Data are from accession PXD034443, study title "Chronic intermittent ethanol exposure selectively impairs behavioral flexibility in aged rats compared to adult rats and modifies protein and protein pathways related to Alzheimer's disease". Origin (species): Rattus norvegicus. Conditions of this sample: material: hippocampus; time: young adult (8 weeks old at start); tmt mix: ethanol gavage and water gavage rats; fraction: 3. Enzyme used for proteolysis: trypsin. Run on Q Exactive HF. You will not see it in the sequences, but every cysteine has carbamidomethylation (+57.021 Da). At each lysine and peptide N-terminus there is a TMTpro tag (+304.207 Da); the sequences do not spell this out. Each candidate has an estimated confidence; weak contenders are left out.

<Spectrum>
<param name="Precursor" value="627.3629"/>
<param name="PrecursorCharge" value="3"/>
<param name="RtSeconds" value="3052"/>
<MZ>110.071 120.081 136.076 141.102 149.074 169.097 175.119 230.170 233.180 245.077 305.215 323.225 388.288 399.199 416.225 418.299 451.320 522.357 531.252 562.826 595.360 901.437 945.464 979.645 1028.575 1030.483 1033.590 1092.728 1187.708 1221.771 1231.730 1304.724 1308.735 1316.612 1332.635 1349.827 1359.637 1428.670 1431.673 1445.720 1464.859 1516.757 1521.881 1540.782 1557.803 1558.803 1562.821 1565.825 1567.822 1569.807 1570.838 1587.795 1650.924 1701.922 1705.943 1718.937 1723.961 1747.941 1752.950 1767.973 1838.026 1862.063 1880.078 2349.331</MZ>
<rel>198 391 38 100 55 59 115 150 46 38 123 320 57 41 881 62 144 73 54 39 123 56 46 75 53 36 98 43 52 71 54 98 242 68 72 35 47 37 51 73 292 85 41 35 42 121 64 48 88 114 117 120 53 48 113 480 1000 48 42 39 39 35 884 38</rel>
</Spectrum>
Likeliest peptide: LKEIEQN[+0.9840]GPSR
Certainty: almost certain, 99%
PTMs: deamidation on N7 | Molecular formula: C69[13C]14H140N18[15N]4O26 | Theoretical neutral mass: 1879.0660 Da | Share of listed intensity explained: 33% | Backbone bonds with an ion: 9 of 10 | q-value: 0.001 | From protein: Transmembrane and coiled-coil domain family 2 (Tmcc2, D3ZE26) | Organism: Rattus norvegicus
Peak labels: precursor at 1880.078, y4 at 416.225, b7 at 1464.859, whole tag at 305.215, y1 at 175.119, b3 at 979.645, b5 at 1221.771, b1 at 418.299, y8 at 901.437, y5 at 531.252, b4 at 1092.728, y4-NH3 at 399.199, b8 at 1521.881, y9 at 1030.483, b6 at 1349.827